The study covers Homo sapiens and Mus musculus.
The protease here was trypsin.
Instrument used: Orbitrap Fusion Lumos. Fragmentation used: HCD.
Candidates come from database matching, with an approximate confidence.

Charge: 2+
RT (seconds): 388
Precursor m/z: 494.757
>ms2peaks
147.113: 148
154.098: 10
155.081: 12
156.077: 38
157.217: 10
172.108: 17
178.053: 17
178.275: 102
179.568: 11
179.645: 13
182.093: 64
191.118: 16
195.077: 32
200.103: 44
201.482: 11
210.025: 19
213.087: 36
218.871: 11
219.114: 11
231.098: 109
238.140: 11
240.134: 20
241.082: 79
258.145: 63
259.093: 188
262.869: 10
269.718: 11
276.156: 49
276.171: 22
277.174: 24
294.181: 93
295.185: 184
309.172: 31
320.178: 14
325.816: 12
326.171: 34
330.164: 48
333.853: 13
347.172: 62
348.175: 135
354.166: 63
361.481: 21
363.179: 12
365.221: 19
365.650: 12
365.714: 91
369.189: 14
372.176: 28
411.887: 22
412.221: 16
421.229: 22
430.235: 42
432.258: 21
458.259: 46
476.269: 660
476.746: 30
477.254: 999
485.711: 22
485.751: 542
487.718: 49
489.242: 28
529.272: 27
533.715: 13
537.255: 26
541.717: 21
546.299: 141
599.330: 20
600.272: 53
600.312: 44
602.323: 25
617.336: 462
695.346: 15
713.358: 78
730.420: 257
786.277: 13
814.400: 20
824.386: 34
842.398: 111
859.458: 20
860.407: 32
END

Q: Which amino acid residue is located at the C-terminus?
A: K (lysine).

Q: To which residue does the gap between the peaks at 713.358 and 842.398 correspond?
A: The interval measures 129.040 and matches glutamate (E), residue mass 129.043.

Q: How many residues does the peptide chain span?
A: 8 residues in total.

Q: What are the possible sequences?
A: EEIANREK, probability 0.99

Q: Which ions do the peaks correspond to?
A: 147.113 is y1, 276.156 is y2, 432.258 is y3, 546.299 is y4, 617.336 is y5, 309.172 is y5 2+, 730.420 is y6, 365.714 is y6 2+, 859.458 is y7, 430.235 is y7 2+, 259.093 is b2, 372.176 is b3, 713.358 is b6, 842.398 is b7, 258.145 is y2-H2O, 529.272 is y4-NH3, 599.330 is y5-H2O, 600.312 is y5-NH3, 421.229 is y7-H2O 2+, 241.082 is b2-H2O, 354.166 is b3-H2O, 695.346 is b6-H2O, 348.175 is b6-H2O 2+, 824.386 is b7-H2O, 231.098 is a2, 485.751 is prec-H2O 2+

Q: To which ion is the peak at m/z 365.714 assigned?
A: m/z 365.714, ion y6 2+, the last 6 residues (IANREK), charge 2+.

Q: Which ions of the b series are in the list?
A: b2, b3, b6 and b7.

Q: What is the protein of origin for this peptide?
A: Zinc finger C3H1 domain-containing protein (ZFC3H1, O60293, Homo sapiens), residues 783 to 790 (other genes whose proteins hold it: 1).

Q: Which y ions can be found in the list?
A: y1, y2, y3, y4, y5, y6 and y7.